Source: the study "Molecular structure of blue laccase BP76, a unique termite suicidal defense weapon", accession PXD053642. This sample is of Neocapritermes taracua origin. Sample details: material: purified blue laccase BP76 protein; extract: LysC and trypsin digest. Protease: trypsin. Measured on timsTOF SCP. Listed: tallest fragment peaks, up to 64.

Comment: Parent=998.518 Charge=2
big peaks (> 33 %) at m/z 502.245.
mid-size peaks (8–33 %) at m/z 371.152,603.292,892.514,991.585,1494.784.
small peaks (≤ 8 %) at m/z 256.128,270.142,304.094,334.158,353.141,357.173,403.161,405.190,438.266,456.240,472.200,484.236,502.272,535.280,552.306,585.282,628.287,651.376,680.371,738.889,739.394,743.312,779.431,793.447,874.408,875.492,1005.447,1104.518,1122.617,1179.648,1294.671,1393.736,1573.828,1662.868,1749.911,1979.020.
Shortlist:
1. VPLGANVQIVMGDVTPASDL - 0.99
Modifications: none | Formula: C87H146N22O29S | Monoisotopic mass: 1995.0347 Da | Intensity explained: 92% | Bonds covered: 14 of 19 | From protein: Laccase BP76 (A0A0S3AND7) | Residues: 522-541 | Specificity: one end was not made by the enzyme | Order not shown by the fragments: V1-A5, D19-L20
Annotated peaks: 502.245 (y5); 603.292 (y6); 1494.784 (b15); 991.585 (b10); 371.152 (internal PASD); 892.514 (b9); 1393.736 (b14); 651.376 (b7); 484.236 (y5-H2O); 779.431 (b8); 256.128 (internal PAS); 874.408 (y9); 1005.447 (y10); 334.158 (y3); 552.306 (b6); 1122.617 (b11); 1294.671 (b13); 270.142 (internal TPA); 1573.828 (b16-H2O); 357.173 (internal TPAS); 1104.518 (y11); 585.282 (y6-H2O); 875.492 (b9-NH3); 304.094 (internal MGD); 1662.868 (b17); 535.280 (b6-NH3); 403.161 (internal VMGD); 405.190 (y4); 1179.648 (b12); 1749.911 (b18); 438.266 (b5)